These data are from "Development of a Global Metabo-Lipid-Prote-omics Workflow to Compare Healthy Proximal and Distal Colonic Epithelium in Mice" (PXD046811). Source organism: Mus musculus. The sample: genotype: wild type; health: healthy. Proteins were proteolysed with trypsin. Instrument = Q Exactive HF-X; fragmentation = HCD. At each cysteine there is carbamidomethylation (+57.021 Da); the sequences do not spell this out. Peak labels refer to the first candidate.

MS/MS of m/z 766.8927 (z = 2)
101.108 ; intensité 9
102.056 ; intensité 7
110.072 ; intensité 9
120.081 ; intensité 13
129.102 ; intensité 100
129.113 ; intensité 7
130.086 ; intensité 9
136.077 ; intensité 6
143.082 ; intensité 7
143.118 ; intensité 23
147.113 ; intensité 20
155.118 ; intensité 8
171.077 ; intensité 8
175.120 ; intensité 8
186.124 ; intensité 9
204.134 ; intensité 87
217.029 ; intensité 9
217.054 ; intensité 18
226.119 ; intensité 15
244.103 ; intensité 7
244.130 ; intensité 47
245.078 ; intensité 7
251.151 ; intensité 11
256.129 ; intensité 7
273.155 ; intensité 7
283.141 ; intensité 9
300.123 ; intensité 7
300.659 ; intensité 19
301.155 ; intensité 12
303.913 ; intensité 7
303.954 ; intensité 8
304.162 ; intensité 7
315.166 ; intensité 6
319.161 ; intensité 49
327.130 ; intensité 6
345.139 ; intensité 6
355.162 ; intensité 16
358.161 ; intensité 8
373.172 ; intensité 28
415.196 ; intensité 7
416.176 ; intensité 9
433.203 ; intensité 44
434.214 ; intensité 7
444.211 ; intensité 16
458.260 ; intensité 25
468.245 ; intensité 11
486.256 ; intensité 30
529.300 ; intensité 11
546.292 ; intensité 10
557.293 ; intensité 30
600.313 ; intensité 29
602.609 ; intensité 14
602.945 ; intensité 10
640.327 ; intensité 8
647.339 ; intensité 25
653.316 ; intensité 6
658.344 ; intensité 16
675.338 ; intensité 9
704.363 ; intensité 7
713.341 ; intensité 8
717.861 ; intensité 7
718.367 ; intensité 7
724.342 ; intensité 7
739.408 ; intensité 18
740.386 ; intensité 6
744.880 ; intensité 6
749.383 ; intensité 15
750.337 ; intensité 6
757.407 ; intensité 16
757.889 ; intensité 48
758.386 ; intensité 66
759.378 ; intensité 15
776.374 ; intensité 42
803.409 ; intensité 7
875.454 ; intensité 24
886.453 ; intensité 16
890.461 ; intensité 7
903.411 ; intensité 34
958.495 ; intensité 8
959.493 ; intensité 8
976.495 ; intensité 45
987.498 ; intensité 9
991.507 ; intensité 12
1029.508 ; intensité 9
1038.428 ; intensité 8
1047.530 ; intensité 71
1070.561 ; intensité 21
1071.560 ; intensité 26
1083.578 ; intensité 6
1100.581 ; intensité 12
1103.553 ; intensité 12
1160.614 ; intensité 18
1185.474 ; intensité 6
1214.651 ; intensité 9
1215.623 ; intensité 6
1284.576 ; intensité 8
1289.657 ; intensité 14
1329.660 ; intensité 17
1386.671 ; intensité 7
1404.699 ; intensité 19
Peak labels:
y1 +K	147.113
y2 +G	204.134
y5 +DLN	546.292
y9	976.495
y13	1404.699
b5	557.293
b9	987.498
b11 +DL	1215.623
b12 +N	1329.660
b13 +G	1386.671
y1-H2O	129.102
y1-NH3	130.086
y2-H2O	186.124
y3-NH3	301.155
y9-H2O	958.495
a1	101.108
a5	529.300
prec-H2O++	757.889
prec-NH3++	758.386
internal-VEE	358.161
internal-NGKD	415.196
immonium E	102.056
y9-H2O M+1	959.493
Peptide call: KAVEEMNGKDLNGK - 75%; or KAVEEMNGKLDNGK - 15%
The peaks leave doubt about the order of one residue pair.
Precursor neutral mass: 1531.771 Da
Further peaks fit a co-eluting peptide: KDEIATVETINNGK, charge 2, m/z 766.40; its peaks: b2 244.130, b3 373.172, b4 486.256, b6 658.344, b8 886.453